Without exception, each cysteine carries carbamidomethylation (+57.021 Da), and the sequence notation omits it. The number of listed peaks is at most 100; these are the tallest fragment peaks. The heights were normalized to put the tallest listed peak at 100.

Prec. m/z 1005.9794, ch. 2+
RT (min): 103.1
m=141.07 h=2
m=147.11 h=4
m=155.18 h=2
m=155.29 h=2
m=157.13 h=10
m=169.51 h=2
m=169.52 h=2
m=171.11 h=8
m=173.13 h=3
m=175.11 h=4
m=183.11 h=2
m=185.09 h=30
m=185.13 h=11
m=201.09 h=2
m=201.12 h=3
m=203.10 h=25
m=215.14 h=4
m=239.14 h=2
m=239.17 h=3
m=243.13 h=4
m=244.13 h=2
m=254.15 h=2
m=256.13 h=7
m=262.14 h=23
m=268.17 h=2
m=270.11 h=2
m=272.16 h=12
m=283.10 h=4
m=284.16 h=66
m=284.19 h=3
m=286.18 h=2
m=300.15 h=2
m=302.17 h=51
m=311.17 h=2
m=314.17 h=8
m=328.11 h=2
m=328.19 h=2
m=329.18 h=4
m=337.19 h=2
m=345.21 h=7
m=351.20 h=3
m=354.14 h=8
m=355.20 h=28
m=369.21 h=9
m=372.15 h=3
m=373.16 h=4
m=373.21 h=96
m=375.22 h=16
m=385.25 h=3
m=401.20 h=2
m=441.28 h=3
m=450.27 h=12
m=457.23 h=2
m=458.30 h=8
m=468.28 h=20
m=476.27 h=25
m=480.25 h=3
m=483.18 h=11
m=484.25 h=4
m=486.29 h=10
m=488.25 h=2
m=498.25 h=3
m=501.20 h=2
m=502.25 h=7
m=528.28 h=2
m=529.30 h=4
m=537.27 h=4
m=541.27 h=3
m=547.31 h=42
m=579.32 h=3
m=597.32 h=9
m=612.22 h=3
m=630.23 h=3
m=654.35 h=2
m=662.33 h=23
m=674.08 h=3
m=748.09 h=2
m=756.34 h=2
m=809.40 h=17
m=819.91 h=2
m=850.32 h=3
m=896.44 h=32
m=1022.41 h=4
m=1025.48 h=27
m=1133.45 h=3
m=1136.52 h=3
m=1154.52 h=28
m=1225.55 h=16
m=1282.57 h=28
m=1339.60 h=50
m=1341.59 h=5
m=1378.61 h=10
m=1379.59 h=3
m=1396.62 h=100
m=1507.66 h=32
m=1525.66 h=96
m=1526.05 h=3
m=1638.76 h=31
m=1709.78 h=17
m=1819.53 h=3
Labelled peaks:
147.11: y1
262.14: y2
375.22: y3
476.27: y4
547.31: y5
662.33: y6
809.40: y7
896.44: y8
1025.48: y9
1154.52: y10
1225.55: y11
1282.57: y12
1339.60: y13
1396.62: y14
1525.66: y15
1638.76: y16
1709.78: y17
203.10: b2
302.17: b3
373.21: b4
486.29: b5
244.13: y2-H2O
529.30: y5-H2O
1136.52: y10-H2O
1378.61: y14-H2O
1379.59: y14-NH3
1507.66: y15-H2O
185.09: b2-H2O
284.16: b3-H2O
355.20: b4-H2O
468.28: b5-H2O
597.32: b6-H2O
654.35: b7-H2O
175.11: a2
345.21: a4
458.30: a5
157.13: internal AI-CO
171.11: internal VA
173.13: internal TV-CO
183.11: internal TV-H2O
185.13: internal AI
201.09: internal AE
201.12: internal TV
215.14: internal TI
243.13: internal IE
254.15: internal TVA-H2O
268.17: internal ATI-H2O
272.16: internal TVA
284.19: internal VAI
286.18: internal ATI
314.17: internal AIE
385.25: internal TVAI
401.20: internal DATI
Plausible peptides:
1. TTVAIEGGGAEESFDATIDK (high, 99%)
Mods: none
Monoisotopic mass: 2009.9429 Da
Error: +0.6 ppm
Backbone bonds with an ion: 18 of 19
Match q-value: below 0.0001
Species: Bdellovibrio bacteriovorus
Order taken from the database: none

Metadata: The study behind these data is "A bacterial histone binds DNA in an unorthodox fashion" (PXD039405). Sample details: organism: Bdellovibrio bacteriovorus; material: cells; extract: whole cell extract; method: Q Exactive, HCD, 120 min gradient. Digestion of the proteins employed trypsin. Dissociation method: HCD.